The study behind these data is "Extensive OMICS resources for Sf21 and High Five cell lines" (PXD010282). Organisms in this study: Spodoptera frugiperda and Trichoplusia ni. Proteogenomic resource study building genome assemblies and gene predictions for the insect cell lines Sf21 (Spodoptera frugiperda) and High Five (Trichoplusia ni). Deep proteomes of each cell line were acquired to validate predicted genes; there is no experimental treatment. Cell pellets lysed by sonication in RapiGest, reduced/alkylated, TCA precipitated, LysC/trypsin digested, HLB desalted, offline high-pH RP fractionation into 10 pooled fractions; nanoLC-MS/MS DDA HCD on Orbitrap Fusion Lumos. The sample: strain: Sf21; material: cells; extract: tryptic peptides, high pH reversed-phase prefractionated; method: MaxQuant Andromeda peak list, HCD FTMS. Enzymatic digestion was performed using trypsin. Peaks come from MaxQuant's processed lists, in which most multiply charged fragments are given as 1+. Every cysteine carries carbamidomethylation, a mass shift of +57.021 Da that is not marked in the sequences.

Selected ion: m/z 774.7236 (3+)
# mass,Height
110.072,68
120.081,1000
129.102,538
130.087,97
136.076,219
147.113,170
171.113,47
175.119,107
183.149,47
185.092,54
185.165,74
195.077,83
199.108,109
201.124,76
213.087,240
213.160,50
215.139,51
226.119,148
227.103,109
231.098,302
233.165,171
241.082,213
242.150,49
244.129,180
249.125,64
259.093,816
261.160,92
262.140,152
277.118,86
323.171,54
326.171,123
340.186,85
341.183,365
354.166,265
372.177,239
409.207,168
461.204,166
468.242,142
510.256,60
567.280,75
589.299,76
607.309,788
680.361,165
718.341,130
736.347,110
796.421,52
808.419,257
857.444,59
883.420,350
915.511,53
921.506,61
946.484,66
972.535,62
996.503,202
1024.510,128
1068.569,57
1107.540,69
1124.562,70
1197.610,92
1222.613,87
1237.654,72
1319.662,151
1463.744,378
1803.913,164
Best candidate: EELFPDKPELQIFEPTFDK
ID confidence: firm
Formula: C109H160N22O34
Theoretical neutral mass: 2321.1467 Da
Order taken from the database: P5-D6, P8-E9
Matched peaks:
- 147.113: y(1) +K
- 262.140: y(2) +D
- 409.207: y(3) +F
- 510.256: y(4) +T
- 607.309: y(5) +P
- 736.347: y(6) +E
- 883.420: y(7) +F
- 996.503: y(8) +I
- 1124.562: y(9) +Q
- 1237.654: y(10) +L
- 1463.744: y(12) +PE
- 796.421: y(13) 2+ +K
- 1803.913: y(15) +PD
- 259.093: b(2) +EE
- 372.177: b(3) +L
- 129.102: y(1)-H2O
- 130.087: y(1)-NH3
- 244.129: y(2)-H2O
- 589.299: y(5)-H2O
- 718.341: y(6)-H2O
- 1107.540: y(9)-NH3
- 241.082: b(2)-H2O
- 354.166: b(3)-H2O
- 231.098: a(2)
- 171.113: internal-PT-CO
- 185.092: internal-PD-CO
- 199.108: internal-PT
- 213.087: internal-PD
- 227.103: internal-PE
- 233.165: internal-LF-CO
- 242.150: internal-LQ
- 249.125: internal-TF
- 261.160: internal-LF
- 277.118: internal-FE
- 340.186: internal-PEL
- 341.183: internal-PDK
- 461.204: internal-PTFD
- 468.242: internal-PELQ
- 567.280: internal-PDKPE
- 680.361: internal-PDKPEL
- 120.081: imm(F)